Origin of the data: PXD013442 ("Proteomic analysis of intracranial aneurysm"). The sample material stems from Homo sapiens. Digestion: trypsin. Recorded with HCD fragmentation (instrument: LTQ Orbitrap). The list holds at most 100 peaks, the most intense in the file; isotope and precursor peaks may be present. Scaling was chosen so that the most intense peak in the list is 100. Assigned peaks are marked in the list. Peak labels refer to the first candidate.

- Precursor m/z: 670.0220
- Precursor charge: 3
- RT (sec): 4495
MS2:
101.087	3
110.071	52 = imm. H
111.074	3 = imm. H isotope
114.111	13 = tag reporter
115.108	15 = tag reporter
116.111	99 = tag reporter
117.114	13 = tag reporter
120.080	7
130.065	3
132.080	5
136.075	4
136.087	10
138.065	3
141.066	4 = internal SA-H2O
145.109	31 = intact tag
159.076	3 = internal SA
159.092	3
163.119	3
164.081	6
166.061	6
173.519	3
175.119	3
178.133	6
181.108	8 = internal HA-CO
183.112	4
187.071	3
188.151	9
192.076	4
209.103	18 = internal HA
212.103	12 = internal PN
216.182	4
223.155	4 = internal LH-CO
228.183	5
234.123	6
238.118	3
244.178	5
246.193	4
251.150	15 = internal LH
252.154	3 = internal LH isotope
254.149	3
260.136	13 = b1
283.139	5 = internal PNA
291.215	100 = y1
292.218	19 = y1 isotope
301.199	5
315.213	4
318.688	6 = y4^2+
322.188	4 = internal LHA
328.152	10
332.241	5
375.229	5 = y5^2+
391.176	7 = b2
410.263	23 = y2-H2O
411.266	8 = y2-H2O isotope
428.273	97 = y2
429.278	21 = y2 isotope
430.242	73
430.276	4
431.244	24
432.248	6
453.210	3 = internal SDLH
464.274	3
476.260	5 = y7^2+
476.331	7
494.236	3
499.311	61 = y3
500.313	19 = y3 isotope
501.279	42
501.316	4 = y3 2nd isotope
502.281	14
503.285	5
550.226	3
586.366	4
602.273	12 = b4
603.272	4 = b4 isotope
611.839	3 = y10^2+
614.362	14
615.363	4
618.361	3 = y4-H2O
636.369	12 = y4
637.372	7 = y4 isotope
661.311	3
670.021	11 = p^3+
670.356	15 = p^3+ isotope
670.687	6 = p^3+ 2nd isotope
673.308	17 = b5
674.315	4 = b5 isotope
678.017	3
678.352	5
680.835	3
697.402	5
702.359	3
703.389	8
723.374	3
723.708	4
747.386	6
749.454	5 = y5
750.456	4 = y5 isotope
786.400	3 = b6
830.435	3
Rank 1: [iTRAQ4plex]-DMPNALSALSDLHAHK[iTRAQ4plex]
Confidence: high
Formula: C81[13C]6H142N24[15N]2O26S; Monoisotopic mass: 2007.0451 Da; Precursor mass error: -0.5 ppm; Backbone bonds with an ion: 11 of 15; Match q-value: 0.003; Protein match: Hemoglobin subunit alpha (HBA1, P69905); Location: 76-91; Organism: Homo sapiens; Measured neutral mass: 2007.044 Da